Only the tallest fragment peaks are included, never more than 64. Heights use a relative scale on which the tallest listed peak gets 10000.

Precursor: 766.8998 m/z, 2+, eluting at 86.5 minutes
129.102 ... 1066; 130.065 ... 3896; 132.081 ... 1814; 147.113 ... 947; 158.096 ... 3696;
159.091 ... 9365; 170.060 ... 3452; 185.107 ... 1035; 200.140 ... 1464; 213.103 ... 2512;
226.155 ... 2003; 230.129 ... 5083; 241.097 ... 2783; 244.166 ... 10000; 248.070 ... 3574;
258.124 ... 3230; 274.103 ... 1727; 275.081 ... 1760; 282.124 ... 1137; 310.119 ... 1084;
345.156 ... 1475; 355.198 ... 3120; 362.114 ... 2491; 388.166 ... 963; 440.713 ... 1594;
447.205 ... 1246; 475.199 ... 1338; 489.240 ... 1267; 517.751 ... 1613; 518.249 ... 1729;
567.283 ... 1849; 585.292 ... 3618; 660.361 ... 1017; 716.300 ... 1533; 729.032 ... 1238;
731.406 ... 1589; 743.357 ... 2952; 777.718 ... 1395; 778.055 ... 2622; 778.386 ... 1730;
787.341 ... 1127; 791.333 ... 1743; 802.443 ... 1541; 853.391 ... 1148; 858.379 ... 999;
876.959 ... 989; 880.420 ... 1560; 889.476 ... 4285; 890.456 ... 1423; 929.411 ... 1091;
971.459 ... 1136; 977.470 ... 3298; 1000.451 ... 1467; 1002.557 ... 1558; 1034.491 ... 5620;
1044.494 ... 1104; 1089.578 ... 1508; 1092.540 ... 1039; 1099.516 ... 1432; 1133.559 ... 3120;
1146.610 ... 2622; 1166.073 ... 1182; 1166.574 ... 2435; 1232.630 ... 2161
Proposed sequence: TGDLGSLSAAGDLSIR, fairly confident
Modifications: none | Matched intensity: 10% | From protein: Probable fatty-acid-CoA ligase FadD7 (Fatty-acid-CoA synthetase) (Fatty-acid-CoA synthase) (fadD7, O07169) | Taxon: Mycobacterium tuberculosis | Order not fixed by the main ion series: T1-D3, G5-S6, G11-R16
Assignments:
660.36  y(6)+
731.41  y(7)+
802.44  y(8)+
889.48  y(9)+
1002.56  y(10)+
1146.61  y(12)+
274.10  b(3)+
Likely co-fragmented peptide: WASC(+57.02)NIFSTQDHAAAAVVVGPHGTPDEPK (4+, m/z 766.37): y(1)+ 147.11, y(2)+ 244.17, b(2)+ 258.12, b(3)+ 345.16, y(5)+ 585.29, y(7)+ 743.36, y(8)+ 880.42, y(9)+ 977.47, y(10)+ 1034.49, y(11)+ 1133.56, y(12)+ 1232.63

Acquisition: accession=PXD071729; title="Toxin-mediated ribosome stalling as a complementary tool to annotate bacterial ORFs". Material from Mycobacterium tuberculosis H37Rv was analysed. Proteins were proteolysed with trypsin. The measurements were made on Orbitrap Eclipse.